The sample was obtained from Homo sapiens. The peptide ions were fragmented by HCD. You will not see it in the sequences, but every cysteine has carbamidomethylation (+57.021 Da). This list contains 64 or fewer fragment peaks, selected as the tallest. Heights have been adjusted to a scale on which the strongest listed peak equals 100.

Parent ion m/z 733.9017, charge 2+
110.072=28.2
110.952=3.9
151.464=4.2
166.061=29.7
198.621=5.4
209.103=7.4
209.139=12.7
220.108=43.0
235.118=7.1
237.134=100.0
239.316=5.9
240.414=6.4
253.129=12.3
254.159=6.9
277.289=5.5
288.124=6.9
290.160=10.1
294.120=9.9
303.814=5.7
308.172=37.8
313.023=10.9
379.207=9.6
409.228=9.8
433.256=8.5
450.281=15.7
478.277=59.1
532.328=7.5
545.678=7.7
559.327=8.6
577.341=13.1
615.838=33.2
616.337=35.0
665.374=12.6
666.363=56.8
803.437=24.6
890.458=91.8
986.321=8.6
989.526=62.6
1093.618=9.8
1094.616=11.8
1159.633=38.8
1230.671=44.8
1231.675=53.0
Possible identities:
#1 VHAGLVSHSAVRPH	firm
Monoisotopic mass: 1465.7902 Da
Explained intensity: 76%
From protein: Transmembrane protease serine 5 (TMPRSS5, Q9H3S3)
Position in protein: 273-286
Measured neutral mass: 1465.789 Da
Residues the ladder does not order: V1-H2, G4-L5, S7-H8, S9-V11, P13-H14
Ions assigned: b2 (237.134), y8 (890.458), y9 (989.526), b5 (478.277), y6 (666.363), y12+i (1231.675), y12 (1230.671), y11 (1159.633), b3 (308.172), y12(2+)+i (616.337), y12(2+) (615.838), immonium H (110.072), a5 (450.281), b6 (577.341), a2 (209.139), y2 (253.129), b3-H2O (290.160), y3 (409.228), int. HAGL (379.207), int. HA (209.103), y2-H2O (235.118), int. RP (254.159)